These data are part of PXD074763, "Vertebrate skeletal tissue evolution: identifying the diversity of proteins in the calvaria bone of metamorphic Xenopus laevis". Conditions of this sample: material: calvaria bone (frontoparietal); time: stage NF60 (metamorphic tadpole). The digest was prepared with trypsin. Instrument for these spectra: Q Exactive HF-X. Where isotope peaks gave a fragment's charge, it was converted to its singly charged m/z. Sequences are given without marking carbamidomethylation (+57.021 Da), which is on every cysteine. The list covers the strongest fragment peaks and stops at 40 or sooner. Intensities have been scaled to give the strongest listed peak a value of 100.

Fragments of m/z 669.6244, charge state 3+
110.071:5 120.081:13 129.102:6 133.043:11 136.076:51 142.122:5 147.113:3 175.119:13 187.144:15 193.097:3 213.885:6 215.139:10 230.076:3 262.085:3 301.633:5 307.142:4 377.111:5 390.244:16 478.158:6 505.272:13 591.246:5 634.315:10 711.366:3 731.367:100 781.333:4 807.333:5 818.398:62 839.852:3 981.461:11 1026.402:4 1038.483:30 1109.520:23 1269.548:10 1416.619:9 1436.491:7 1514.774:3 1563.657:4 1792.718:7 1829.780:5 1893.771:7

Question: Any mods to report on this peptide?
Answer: Yes, report oxidation on M5.

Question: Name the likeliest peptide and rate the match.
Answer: {"ITDNM[Oxidation]FCAGYSPEDSKR": "very strong, 99%"}

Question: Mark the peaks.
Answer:
120.081	F immonium
133.043	C(cam) immonium
136.076	Y immonium
175.119	y1+
187.144	a2+
215.139	b2+
230.076	DN internal
262.085	NM[Oxidation] internal
377.111	DNM[Oxidation] internal
390.244	y3+
478.158	TDNM[Oxidation] internal
505.272	y4+
591.246	b5+
634.315	y5+
731.367	y6+
818.398	y7+
981.461	y8+
1026.402	b9+
1038.483	y9+
1109.520	y10+
1269.548	y11+
1416.619	y12+
1563.657	y13+
1792.718	y15+
1829.780	y16-CH4SO+
1893.771	y16+

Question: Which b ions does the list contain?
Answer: b2, b5 and b9.

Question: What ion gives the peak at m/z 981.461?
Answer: The peak at m/z 981.461 comes from y8+, that is, the last 8 residues (YSPEDSKR), charge 1+.

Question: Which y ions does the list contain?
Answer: y1, y3, y4, y5, y6, y7, y8, y9, y10, y11, y12, y13, y15 and y16.

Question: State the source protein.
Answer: Prothrombin (LOC443652, Q6GNK4), residues 536 to 552; number of other genes with the same peptide: 3.